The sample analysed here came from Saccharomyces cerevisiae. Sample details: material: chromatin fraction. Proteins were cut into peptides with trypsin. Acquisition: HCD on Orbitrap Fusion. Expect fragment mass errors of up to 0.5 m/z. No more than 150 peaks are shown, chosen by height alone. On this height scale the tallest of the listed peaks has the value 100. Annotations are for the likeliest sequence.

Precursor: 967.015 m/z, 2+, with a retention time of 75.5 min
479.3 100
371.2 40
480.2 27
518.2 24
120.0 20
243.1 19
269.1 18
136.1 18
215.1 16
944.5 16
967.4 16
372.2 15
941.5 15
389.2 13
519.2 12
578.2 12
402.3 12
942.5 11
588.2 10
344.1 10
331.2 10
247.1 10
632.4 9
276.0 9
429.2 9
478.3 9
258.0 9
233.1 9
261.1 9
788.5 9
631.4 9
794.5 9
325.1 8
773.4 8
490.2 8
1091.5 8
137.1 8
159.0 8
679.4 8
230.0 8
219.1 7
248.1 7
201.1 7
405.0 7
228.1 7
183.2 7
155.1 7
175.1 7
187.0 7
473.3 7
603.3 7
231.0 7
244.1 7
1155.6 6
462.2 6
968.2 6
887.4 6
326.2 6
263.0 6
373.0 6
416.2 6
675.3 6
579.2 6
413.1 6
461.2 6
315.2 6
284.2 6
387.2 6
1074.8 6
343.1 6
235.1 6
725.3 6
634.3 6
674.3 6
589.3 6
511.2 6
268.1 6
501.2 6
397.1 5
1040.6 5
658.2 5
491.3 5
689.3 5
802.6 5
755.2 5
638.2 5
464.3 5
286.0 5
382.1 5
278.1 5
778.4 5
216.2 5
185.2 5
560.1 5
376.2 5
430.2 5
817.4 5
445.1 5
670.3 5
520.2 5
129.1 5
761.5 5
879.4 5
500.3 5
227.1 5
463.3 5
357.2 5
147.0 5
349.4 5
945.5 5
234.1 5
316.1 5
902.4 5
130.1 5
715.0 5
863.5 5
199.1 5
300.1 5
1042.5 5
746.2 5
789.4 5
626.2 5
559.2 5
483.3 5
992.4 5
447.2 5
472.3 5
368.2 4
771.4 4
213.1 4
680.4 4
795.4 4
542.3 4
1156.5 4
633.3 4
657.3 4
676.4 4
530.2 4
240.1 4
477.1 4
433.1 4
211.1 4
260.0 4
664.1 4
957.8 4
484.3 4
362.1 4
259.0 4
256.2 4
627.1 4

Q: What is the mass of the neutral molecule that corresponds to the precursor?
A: 1932.015 Da = 2 × (m/z − 1.00728).

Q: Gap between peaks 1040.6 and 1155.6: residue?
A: Observed difference: 115.0. Matching residue: aspartate (D). Residue mass: 115.0.

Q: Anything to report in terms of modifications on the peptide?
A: Yes. Present: a heavy SILAC label on K16.

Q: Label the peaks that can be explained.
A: y1 +K(+8) = 155.1, y2 +N = 269.1, y4 +PL = 479.3, y6 +TV = 679.4, y7 +D = 794.5, y8 +F = 941.5, y9 +V = 1040.6, y10 +D = 1155.6, b2 +LE = 243.1, b3 +Q = 371.2, b4 +F = 518.2, b6 +IF = 778.4, b8 +DV = 992.4, y4-H2O = 461.2, b4-H2O = 500.3, b4-NH3 = 501.2, a2 = 215.1, a3 = 343.1, a4 = 490.2, a5 = 603.3, y5 or y10²⁺ = 578.2, F immonium = 120.0, y4 13C = 480.2, y6 13C = 680.4, y7 13C = 795.4, y8 13C = 942.5, y10 13C = 1156.5

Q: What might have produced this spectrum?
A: LEQFIFDVFDTVPLNK(+8)
Assignment confidence: 99%

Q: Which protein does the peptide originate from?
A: UDP-N-acetylglucosamine pyrophosphorylase (QRI1, P43123), residues 378 to 393.